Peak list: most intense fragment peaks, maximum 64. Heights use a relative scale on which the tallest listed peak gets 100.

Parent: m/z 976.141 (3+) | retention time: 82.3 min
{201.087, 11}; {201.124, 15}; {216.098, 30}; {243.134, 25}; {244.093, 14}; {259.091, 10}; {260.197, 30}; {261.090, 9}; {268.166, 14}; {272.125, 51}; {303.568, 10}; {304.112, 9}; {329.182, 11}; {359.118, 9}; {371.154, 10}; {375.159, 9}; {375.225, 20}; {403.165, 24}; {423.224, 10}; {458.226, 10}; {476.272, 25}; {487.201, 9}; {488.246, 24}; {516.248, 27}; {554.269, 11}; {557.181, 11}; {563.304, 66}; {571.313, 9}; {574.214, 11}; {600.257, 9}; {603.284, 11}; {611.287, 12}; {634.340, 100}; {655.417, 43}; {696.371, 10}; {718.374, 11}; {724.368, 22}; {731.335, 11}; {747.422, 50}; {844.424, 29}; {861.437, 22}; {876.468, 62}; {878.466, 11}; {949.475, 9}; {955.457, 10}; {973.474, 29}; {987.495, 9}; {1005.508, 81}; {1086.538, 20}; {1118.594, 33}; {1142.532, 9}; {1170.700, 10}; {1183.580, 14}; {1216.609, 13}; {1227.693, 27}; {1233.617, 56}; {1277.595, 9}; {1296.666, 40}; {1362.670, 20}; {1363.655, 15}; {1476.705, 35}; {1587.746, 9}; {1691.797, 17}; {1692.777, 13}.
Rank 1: AAEM[Oxidation]LSQLDLFSQNEDLEEIASTDLK
How sure: 90%
Modified residues: oxidation on M4; Molecular formula: C124H200N30O49S; Intensity explained: 57%; Precursor neutral mass: 2925.401 Da; Stretches of unproven order: A1-E3, M4-F11, S12-Q13, L25-K26
Annotated peaks:
{201.087, 11} [internal AE]; {201.124, 15} [internal LS]; {216.098, 30} [internal SQ]; {243.134, 25} [internal LE]; {244.093, 14} [internal NE]; {259.091, 10} [internal EE]; {260.197, 30} [y2]; {261.090, 9} [unassigned]; {268.166, 14} [unassigned]; {272.125, 51} [b3]; {303.568, 10} [unassigned]; {304.112, 9} [internal STD]; {329.182, 11} [internal LSQ]; {359.118, 9} [internal NED]; {371.154, 10} [unassigned]; {375.159, 9} [unassigned]; {375.225, 20} [y3]; {403.165, 24} [unassigned]; {423.224, 10} [unassigned]; {458.226, 10} [unassigned]; {476.272, 25} [y4]; {487.201, 9} [internal EDLE]; {488.246, 24} [unassigned]; {516.248, 27} [unassigned]; {554.269, 11} [unassigned]; {557.181, 11} [unassigned]; {563.304, 66} [y5]; {571.313, 9} [unassigned]; {574.214, 11} [unassigned]; {600.257, 9} [unassigned]; {603.284, 11} [unassigned]; {611.287, 12} [unassigned]; {634.340, 100} [y6]; {655.417, 43} [unassigned]; {696.371, 10} [unassigned]; {718.374, 11} [unassigned]; {724.368, 22} [unassigned]; {731.335, 11} [unassigned]; {747.422, 50} [y7]; {844.424, 29} [unassigned]; {861.437, 22} [unassigned]; {876.468, 62} [y8]; {878.466, 11} [unassigned]; {949.475, 9} [unassigned]; {955.457, 10} [unassigned]; {973.474, 29} [unassigned]; {987.495, 9} [y9-18]; {1005.508, 81} [y9]; {1086.538, 20} [unassigned]; {1118.594, 33} [y10]; {1142.532, 9} [unassigned]; {1170.700, 10} [unassigned]; {1183.580, 14} [unassigned]; {1216.609, 13} [unassigned]; {1227.693, 27} [unassigned]; {1233.617, 56} [y11]; {1277.595, 9} [unassigned]; {1296.666, 40} [unassigned]; {1362.670, 20} [y12]; {1363.655, 15} [unassigned]; {1476.705, 35} [y13]; {1587.746, 9} [y14-17]; {1691.797, 17} [y15]; {1692.777, 13} [unassigned].

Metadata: Sample organism: Bos taurus. Sample details: strain: German Holstein; material: kidney cortex and medulla; medium: total mixed ration, 15% crude protein. Digestion was done with trypsin. Spectrometer: Q Exactive HF.